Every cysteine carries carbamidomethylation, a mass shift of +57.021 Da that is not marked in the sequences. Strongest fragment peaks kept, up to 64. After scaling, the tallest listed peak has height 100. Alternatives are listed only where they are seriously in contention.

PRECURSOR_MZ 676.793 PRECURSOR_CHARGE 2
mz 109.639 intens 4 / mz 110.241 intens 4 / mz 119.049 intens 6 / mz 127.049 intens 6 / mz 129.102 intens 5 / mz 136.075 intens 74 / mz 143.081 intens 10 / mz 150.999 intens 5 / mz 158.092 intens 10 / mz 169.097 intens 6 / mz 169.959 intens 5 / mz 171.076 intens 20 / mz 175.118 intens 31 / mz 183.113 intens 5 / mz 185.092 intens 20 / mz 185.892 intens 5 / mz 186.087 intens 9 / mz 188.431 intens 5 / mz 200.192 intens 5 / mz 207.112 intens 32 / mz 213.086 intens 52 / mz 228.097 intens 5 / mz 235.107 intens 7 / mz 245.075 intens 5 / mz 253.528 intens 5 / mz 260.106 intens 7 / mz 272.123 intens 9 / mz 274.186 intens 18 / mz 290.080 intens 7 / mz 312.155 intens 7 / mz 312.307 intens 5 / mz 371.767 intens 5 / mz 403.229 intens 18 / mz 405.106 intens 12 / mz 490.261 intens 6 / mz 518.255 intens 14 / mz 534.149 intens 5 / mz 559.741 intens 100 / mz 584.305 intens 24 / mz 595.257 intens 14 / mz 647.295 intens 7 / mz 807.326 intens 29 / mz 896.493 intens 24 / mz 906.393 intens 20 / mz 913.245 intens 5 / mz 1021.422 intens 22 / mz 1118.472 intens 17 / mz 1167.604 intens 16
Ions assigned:
y9²⁺ 559.741
Y immonium 136.075
int(PD) 213.086
a2 207.112
y1 175.118
y6 807.326
y8 1021.422
int(PD-CO) 185.092
y7 906.393
y3 403.229
y2 274.186
y9 1118.472
y4 518.255
y10²⁺ 595.257
int(CED) 405.106
y1-NH3 158.092
y5 647.295
b2 235.107
int(VC) 260.106
int(PDV) 312.155
int(CE) 290.080
int(AP) 169.097
int(CEDE) 534.149
int(ED) 245.075
Suggested sequence: YAPDVCEDEVR
Match confidence: 0.99
Mods: only the fixed ones | Elemental formula: C56H85N15O22S | Calculated monoisotopic mass: 1351.5714 Da | Matched intensity: 73% | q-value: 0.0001 | Protein match: glutamate dehydrogenase [NAD(P)(+)] (bma-gdh-1.1, A0A0K0JSW1) | Organism: Brugia malayi | Precursor neutral mass: 1351.571 Da

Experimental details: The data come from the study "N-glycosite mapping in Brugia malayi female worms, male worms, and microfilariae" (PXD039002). This one is from Brugia malayi. Conditions of this sample: material: whole worms; time: adult male; treatment: PNGase F deglycosylation in 18O water; extract: total tryptic peptides (no enrichment). Peptides were produced with trypsin as the protease. The instrument used was Q Exactive.